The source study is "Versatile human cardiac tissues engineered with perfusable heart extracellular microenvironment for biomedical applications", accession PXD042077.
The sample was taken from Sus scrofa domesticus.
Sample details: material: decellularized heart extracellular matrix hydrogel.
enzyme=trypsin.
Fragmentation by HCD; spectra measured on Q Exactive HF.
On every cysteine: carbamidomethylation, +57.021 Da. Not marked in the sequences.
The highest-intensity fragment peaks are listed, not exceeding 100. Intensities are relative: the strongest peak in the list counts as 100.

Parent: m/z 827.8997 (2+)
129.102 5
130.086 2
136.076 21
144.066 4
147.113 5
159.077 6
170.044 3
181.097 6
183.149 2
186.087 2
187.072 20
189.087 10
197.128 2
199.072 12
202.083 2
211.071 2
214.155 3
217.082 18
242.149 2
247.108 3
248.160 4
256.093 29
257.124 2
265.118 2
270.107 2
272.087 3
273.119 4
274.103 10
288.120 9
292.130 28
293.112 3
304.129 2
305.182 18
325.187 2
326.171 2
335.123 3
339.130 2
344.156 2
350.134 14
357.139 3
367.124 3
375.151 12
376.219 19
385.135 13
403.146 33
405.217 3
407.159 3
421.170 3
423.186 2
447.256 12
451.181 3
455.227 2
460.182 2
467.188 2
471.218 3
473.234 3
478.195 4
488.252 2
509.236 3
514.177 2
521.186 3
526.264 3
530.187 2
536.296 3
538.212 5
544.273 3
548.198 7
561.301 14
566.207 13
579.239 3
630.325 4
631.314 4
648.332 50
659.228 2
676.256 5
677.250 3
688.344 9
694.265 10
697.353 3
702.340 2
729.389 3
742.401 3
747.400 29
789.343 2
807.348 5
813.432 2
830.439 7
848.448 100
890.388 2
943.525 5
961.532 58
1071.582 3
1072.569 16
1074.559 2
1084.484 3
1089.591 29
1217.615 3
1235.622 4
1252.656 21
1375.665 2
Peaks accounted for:
147.11  y_1 +K
248.16  y_2 +T
305.18  y_3 +G
376.22  y_4 +A
447.26  y_5 +A
561.30  y_6 +N
648.33  y_7 +S
747.40  y_8 +V
848.45  y_9 +T
961.53  y_10 +I
1089.59  y_11 +Q
1252.66  y_12 +Y
217.08  b_2 +DT
274.10  b_3 +G
403.15  b_4 +E
566.21  b_5 +Y
694.27  b_6 +Q
807.35  b_7 +I
129.10  y_1-H2O
130.09  y_1-NH3
544.27  y_6-NH3
630.33  y_7-H2O
729.39  y_8-H2O
830.44  y_9-H2O
943.53  y_10-H2O
1071.58  y_11-H2O
1072.57  y_11-NH3
536.30  y_11-H2O++
1235.62  y_12-NH3
199.07  b_2-H2O
256.09  b_3-H2O
385.14  b_4-H2O
548.20  b_5-H2O
676.26  b_6-H2O
789.34  b_7-H2O
890.39  b_8-H2O
189.09  a_2
375.15  a_4
538.21  a_5
159.08  internal TG
186.09  internal NA
187.07  internal GE
202.08  internal SN
214.16  internal QI-CO
242.15  internal QI
257.12  internal NAA
265.12  internal EY-CO
270.11  internal TGE-H2O
273.12  internal SNA
288.12  internal TGE
292.13  internal YQ
293.11  internal EY
344.16  internal SNAA
350.13  internal GEY
421.17  internal EYQ
451.18  internal TGEY
478.20  internal GEYQ
136.08  Y immonium
Candidates: {"DTGEYQITVSNAAGTK": "99%"}
PTMs: none | Theoretical neutral mass: 1653.7846 Da | Precursor mass error: +0.2 ppm | Matched intensity: 86% | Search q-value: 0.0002 | Order taken from the database: D1-T2